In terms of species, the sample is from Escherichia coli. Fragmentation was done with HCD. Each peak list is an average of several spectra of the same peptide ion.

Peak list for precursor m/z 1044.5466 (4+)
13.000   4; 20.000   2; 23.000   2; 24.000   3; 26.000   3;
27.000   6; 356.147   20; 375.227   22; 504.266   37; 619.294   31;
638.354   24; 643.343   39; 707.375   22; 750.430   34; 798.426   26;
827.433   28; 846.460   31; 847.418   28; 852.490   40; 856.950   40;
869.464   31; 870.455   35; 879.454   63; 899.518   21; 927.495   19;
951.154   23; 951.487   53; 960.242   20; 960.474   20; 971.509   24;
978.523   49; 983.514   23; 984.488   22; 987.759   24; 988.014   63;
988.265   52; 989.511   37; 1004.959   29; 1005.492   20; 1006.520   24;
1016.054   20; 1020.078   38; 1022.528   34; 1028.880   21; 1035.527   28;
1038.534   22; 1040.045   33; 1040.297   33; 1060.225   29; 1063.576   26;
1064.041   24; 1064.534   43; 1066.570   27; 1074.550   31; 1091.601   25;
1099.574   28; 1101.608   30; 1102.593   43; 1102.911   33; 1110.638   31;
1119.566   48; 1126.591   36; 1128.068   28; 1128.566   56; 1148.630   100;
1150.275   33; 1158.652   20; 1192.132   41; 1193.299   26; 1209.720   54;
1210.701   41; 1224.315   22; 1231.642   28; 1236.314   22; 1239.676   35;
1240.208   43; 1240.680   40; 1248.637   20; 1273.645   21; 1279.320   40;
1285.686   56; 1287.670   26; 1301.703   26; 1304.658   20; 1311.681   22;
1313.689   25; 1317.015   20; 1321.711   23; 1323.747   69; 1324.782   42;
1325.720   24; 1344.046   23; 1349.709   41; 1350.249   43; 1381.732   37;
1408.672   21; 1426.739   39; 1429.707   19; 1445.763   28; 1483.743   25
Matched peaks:
ion	m/z
y3	375.227
y4	504.266
y5	619.294
y7	879.454
y8	978.523
y9	1091.601
y10	1148.630
y11	1285.686
y11^2	643.343
y12^2	707.375
y15^2	856.950
y18^2	1006.520
y19^2	1064.041
y20^2	1128.068
y21^2	1192.132
y22^2	1248.637
y25^3	951.154
y26^2	1483.743
y26^3	989.511
y27^3	1022.528
y28^3	1060.225
y29^3	1102.911
y30^3	1126.591
y31^3	1150.275
y32^3	1193.299
y33^3	1236.314
y34^3	1279.320
y35^3	1317.015
y35^4	988.014
b7	798.426
b8	869.464
b10	1110.638
b11	1209.720
b25^2	1381.732
b26^2	1445.763
b28^3	1028.880
b29^3	1066.570
b30^3	1099.574
y20-NH3^2	1119.566
y22-H2O^2	1239.676
y23-NH3^2	1304.658
b18-H2O^2	1016.054
parent-H2O^4	1040.045
parent-NH3^4	1040.297
PEE internal	356.147
y25^3 iso1	951.487
y35^4 iso1	988.265
y19^2 iso1	1064.534
y20^2 iso1	1128.566
Suggested sequence: LLIEEEAAKLVN[+0.9840]PEELKQDAIDAVEQHGIVFIDEIDK
Confidence: 98%
Elemental formula: C186H300N44O64; Theoretical neutral mass: 4174.1573 Da; Explained intensity: 57%; Source protein: ATP-dependent protease ATPase subunit HslU (hslU, P0A6H5); Residues: 224-260; Residues whose order the peaks leave open: P13-E15, A20-D22, A23-E25, F31-I32, I35-K37